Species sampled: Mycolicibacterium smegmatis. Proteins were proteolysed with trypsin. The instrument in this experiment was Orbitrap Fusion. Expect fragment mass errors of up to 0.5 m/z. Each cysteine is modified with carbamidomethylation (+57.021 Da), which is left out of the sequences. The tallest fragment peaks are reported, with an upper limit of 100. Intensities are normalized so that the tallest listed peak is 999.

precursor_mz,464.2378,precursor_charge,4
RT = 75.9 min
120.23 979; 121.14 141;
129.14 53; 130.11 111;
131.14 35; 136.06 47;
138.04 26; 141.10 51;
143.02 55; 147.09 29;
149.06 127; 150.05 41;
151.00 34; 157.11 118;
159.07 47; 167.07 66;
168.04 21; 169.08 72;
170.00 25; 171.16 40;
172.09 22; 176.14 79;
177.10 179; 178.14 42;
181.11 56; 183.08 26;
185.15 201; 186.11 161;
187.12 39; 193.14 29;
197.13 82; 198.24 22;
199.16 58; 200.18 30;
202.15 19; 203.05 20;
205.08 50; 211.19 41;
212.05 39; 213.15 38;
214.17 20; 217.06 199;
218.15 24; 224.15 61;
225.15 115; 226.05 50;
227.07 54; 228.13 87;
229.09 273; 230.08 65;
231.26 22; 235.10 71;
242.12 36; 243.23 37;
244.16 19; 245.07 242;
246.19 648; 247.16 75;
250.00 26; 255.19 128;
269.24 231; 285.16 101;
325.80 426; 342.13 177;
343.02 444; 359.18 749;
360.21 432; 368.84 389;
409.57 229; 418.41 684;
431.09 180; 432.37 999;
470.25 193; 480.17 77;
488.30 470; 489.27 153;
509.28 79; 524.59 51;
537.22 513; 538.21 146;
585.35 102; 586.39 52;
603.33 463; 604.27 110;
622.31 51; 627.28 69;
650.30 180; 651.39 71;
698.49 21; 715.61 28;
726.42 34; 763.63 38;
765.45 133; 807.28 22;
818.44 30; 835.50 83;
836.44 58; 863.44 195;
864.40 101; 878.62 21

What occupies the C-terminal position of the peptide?
Arginine, R.

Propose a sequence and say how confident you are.
HFDHLNVIAGFDELAR
Confidence in the match: 99%
Other candidates: none

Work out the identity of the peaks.
120.23 is imm(F) | 157.11 is y1-18 | 228.13 is y2-18 | 246.19 is y2 | 269.24 is b4^2 | 285.16 is b2 | 325.80 is b5^2 | 359.18 is y3 | 368.84 is b10^3 | 432.37 is b7^2 | 470.25 is y4-18 | 488.30 is y4 | 489.27 is y4 iso1 | 537.22 is b4 | 538.21 is b4 iso1 | 585.35 is y5-18 | 603.33 is y5 | 604.27 is y5 iso1 | 650.30 is b5 | 651.39 is b5 iso1 | 863.44 is b7 | 864.40 is b7 iso1